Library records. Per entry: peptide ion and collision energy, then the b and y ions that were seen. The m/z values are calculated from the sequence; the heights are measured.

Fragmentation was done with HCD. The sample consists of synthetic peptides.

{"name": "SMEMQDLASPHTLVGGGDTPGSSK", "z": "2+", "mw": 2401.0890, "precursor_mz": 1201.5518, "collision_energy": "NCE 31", "mz_array": [147.113,219.080,234.145,321.177,348.122,378.198,475.251,479.163,576.299,607.221,691.326,705.355,722.248,748.347,748.871,805.369,835.332,840.931,862.390,898.445,906.370,961.458,962.474,993.402,1027.994,1074.543,1092.516,1175.590,1227.513,1312.649,1328.561,1409.702,1441.645,1496.734,1540.713,1567.771,1680.855,1795.882,1826.805,1927.852], "intensity_array": [0.05,0.17,0.13,0.11,0.41,0.08,1.00,0.10,0.43,0.04,0.03,0.04,0.17,0.06,0.02,0.11,0.05,0.06,0.53,0.03,0.06,0.24,0.11,0.04,0.05,0.16,0.05,0.17,0.06,0.10,0.06,0.47,0.08,0.20,0.12,0.15,0.04,0.04,0.06,0.05], "ion": ["y1","b2","y2","y3","b3","y4","y5","b4","y6","b5","y7","y15(2+)","b6","y8","y16(2+)","y9","b7","y18(2+)","y10","y19(2+)","b8","y11","y20(2+)","b9","y21(2+)","y12","y22(2+)","y13","b11","y14","b12","y15","b13","y16","b14","y17","y18","y19","b18","b19"]}

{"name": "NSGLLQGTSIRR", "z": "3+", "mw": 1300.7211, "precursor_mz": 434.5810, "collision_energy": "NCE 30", "mz_array": [175.119,202.082,259.104,316.696,345.206,409.236,465.778,522.320,550.830,594.346,689.405,817.464], "intensity_array": [0.15,0.21,0.06,0.01,0.30,0.55,0.89,0.34,1.00,0.53,0.05,0.02], "ion": ["y1","b2","b3","y5(2+)","y6(2+)","y7(2+)","y8(2+)","y9(2+)","y10(2+)","y11(2+)","y6","y7"]}

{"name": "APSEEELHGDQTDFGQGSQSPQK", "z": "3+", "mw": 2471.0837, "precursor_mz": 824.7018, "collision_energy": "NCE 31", "mz_array": [147.113,169.097,256.129,275.171,372.224,385.172,430.217,447.204,459.256,514.214,532.262,533.228,587.315,597.257,643.257,647.781,674.347,705.294,731.368,756.341,778.829,790.353,807.339,858.882,871.369,893.400,899.879,915.424,916.448,950.421,979.946,1007.425,1044.467,1063.517,1108.988,1152.504,1178.544,1193.507,1201.031,1279.591,1294.555,1407.650,1409.582,1522.677,1556.650,1579.698,1613.671,1716.757,1829.841], "intensity_array": [0.10,0.37,0.11,0.06,1.00,0.09,0.02,0.02,0.46,0.05,0.04,0.07,0.10,0.12,0.07,0.04,0.21,0.35,0.96,0.07,0.04,0.03,0.11,0.15,0.02,0.13,0.02,0.10,0.84,0.03,0.05,0.05,0.08,0.39,0.06,0.31,0.21,0.06,0.05,0.11,0.03,0.05,0.13,0.03,0.05,0.10,0.02,0.03,0.02], "ion": ["y1","b2","b3","y2","y3","b4","y8(2+)","b8(2+)","y4","b5","y10(2+)","b10(2+)","y5","b11(2+)","b6","b12(2+)","y6","b13(2+)","y7","b7","b14(2+)","y15(2+)","b15(2+)","y16(2+)","b16(2+)","b8","b17(2+)","y17(2+)","y9","b9","y18(2+)","b19(2+)","y19(2+)","y10","y20(2+)","y21(2+)","y11","b11","y22(2+)","y12","b12","y13","b13","y14","b14","y15","b15","y16","y17"]}

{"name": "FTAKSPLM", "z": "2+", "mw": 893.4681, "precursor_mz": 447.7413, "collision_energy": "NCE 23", "mz_array": [150.058,249.123,263.142,316.674,360.195,373.216,374.207,448.255,535.287,575.322,632.340,646.359,745.424,747.407], "intensity_array": [0.49,0.40,0.72,0.20,0.08,0.07,0.05,0.64,0.04,0.07,0.10,1.00,0.46,0.34], "ion": ["y1","b2","y2","b6(2+)","y3","b7(2+)","y7(2+)","b4","b5","y5","b6","y6","b7","y7"]}

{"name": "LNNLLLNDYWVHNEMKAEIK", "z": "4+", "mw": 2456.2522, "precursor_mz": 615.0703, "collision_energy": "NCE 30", "mz_array": [147.113,228.134,260.197,342.177,360.210,455.261,460.277,550.282,568.345,588.372,592.951,599.816,692.856,719.412,771.056,774.387,831.901,848.455,888.922,945.464,962.498,1002.006,1099.556,1198.625], "intensity_array": [0.17,0.81,0.35,0.60,0.04,0.21,0.14,0.51,0.18,0.04,0.04,0.33,0.54,0.06,0.05,0.37,0.23,0.06,1.00,0.67,0.27,0.40,0.28,0.06], "ion": ["y1","b2","y2","b3","y6(2+)","b4","y4","y9(2+)","b5","y5","y14(3+)","y10(2+)","y11(2+)","y6","b19(3+)","y12(2+)","y13(2+)","y7","y14(2+)","y15(2+)","y8","y16(2+)","y9","y10"]}